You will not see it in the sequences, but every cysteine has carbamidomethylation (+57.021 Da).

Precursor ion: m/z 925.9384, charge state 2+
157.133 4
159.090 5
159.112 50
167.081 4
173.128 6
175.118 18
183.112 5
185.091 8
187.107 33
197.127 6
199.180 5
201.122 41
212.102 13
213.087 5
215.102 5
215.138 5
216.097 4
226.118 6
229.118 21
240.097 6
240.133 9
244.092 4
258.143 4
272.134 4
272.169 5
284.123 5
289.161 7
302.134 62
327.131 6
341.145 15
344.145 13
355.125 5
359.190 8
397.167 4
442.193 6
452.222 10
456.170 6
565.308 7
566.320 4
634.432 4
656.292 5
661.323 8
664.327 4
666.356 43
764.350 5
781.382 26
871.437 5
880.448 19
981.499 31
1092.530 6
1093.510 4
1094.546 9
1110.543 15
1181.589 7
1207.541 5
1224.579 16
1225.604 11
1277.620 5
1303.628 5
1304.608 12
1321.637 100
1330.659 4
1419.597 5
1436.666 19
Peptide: no confident match
Neutral mass: 1849.862 Da

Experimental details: Recorded for this sample: organism: Meandrina meandrites; material: coral nubbin (tissue with skeleton). For digestion, trypsin was used. Measured on Orbitrap Fusion Lumos.